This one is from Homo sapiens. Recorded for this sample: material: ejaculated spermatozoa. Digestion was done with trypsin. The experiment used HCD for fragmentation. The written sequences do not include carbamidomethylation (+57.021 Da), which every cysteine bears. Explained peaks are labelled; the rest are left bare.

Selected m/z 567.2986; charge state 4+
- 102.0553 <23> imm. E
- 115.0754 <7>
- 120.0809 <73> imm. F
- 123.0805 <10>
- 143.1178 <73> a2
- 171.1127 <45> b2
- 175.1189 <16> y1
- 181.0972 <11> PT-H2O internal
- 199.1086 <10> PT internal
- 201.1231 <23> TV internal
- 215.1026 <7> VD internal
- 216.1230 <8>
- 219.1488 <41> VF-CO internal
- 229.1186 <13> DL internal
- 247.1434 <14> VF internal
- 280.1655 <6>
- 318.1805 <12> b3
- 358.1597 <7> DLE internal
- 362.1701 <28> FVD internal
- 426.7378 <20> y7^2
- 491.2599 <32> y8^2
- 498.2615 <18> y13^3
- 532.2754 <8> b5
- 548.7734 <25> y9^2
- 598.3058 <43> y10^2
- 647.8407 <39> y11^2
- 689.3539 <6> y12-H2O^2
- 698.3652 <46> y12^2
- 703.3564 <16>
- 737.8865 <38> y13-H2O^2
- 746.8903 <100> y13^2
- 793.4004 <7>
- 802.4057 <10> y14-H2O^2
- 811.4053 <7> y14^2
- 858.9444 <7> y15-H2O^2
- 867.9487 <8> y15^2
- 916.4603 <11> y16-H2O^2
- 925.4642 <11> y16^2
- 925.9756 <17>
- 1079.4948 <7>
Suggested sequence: AVFVDLEPTVVDEVRTGTYR (prob. 99%)
PTMs: none
Monoisotopic mass: 2265.1641 Da
Precursor mass error: +0.5 ppm
Share of listed intensity explained: 91%